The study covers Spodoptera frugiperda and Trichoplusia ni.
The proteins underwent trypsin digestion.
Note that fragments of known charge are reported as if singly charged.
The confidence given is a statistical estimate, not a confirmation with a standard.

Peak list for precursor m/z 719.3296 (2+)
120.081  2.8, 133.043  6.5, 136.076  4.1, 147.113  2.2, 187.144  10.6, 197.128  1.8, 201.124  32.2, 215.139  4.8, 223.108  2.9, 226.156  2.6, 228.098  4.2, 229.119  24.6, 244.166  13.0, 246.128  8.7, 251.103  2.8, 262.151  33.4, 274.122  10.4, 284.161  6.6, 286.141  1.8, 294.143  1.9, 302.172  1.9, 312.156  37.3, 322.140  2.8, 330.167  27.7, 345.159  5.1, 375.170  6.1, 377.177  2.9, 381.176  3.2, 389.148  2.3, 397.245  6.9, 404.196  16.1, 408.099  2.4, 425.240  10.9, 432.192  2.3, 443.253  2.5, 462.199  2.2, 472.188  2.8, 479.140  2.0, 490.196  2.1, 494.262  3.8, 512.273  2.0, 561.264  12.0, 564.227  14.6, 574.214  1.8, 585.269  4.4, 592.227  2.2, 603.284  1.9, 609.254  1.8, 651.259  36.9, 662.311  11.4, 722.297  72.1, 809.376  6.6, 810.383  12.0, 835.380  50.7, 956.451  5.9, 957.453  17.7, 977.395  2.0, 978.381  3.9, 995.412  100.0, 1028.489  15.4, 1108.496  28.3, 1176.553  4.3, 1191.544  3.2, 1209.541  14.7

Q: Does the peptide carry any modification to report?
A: The answer is yes: carbamidomethylation on C5, carbamidomethylation on C9 and carbamidomethylation on C10.

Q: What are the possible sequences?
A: DLTLC(cam)IASC(cam)C(cam)PK (0.99)

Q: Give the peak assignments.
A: 995.412 is y8 | 722.297 is y6 | 835.380 is y7 | 312.156 is b3-H2O | 651.259 is y5 | 201.124 is a2 | 1108.496 is y9 | 330.167 is b3 | 229.119 is b2 | 404.196 is y3 | 1209.541 is y10 | 564.227 is y4 | 244.166 is y2 | 425.240 is b4-H2O | 187.144 is internal-LT-CO | 274.122 is internal-LC(cam) | 246.128 is internal-LC(cam)-CO | 133.043 is Imm-C(cam) | 375.170 is internal-TLC(cam) | 345.159 is internal-C(cam)IA | 215.139 is internal-LT | 585.269 is b5-H2O | 978.381 is y8-NH3 | 1191.544 is y10-H2O | 226.156 is y2-H2O | 443.253 is b4 | 408.099 is internal-SC(cam)C(cam) | 432.192 is internal-C(cam)IAS | 147.113 is y1 | 479.140 is internal-ASC(cam)C(cam) | 977.395 is y8-H2O | 302.172 is a3 | 603.284 is b5 | 197.128 is internal-LT-H2O

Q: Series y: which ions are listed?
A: y1, y2, y3, y4, y5, y6, y7, y8, y9 and y10.

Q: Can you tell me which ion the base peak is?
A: The identity of the m/z 995.412 peak is y8: the last 8 residues (CIASCCPK), charge 1+.